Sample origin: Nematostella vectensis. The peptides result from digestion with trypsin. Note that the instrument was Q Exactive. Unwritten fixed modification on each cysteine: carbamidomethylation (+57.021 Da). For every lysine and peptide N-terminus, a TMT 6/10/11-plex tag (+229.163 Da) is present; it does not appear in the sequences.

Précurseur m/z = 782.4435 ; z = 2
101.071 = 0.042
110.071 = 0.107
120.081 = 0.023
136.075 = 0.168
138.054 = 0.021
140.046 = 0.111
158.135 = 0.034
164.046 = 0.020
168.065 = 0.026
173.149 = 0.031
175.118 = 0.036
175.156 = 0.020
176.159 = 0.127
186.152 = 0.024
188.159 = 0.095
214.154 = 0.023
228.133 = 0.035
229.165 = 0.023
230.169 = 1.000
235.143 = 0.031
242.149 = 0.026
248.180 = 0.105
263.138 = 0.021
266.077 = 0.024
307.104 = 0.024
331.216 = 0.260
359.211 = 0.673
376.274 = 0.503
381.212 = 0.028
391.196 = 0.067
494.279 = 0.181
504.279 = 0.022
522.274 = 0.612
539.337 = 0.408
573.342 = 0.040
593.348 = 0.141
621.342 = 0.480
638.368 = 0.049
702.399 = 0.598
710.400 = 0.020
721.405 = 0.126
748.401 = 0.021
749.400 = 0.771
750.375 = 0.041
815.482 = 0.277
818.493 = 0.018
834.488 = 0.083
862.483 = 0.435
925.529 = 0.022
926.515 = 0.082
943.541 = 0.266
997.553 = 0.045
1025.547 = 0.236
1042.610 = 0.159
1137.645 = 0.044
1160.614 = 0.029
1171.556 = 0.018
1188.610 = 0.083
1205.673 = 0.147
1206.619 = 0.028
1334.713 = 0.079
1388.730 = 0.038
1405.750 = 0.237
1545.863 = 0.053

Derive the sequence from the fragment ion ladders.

Precursor record: m/z 782.4435 | charge 2+ | neutral mass 1562.872 Da.

We read the y series from the C-terminus, starting from water plus a proton (19.018):
y1 376.274: +357.256 = K(+229.16)
y2 539.337: +163.063 = Y
y3 702.399: +163.062 = Y
y4 815.482: +113.083 = L/I
y5 943.541: +128.059 = Q
y6 1042.610: +99.069 = V
y7 1205.673: +163.063 = Y
Mass difference, last y ion to MH+: 358.21 = E with the terminal +229.16

b-ion ladder, read starting at the N-terminus, from a single proton (1.007):
b1 359.211: +358.204 = E with the terminal +229.16
b2 522.274: +163.063 = Y
b3 621.342: +99.068 = V
b4 749.400: +128.058 = Q
b5 862.483: +113.083 = L/I
b6 1025.547: +163.064 = Y
b7 1188.610: +163.063 = Y
From the final b ion to the whole peptide (MH+ minus water): 357.26 = K(+229.16)

The peptide matched here is EYVQIYYK; its mass is calculated as 1562.875 Da. The mass differences alone cannot distinguish L from I.

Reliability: 99%
Assignments:
  101.07 imm. Q
  136.08 imm. Y
  214.15 QI-28 internal
  228.13 VQ internal
  230.17 cleaved tag
  235.14 YV-28 internal
  242.15 QI internal
  263.14 YV internal
  331.22 a1
  359.21 b1
  376.27 y1
  391.20 YVQ internal
  494.28 a2
  504.28 YVQI internal
  522.27 b2
  539.34 y2
  593.35 a3
  621.34 b3
  702.40 y3
  721.41 a4
  749.40 b4
  815.48 y4
  834.49 a5
  862.48 b5
  926.52 y5-17
  943.54 y5
  997.55 a6
  1025.55 b6
  1042.61 y6
  1160.61 a7
  1188.61 b7
  1205.67 y7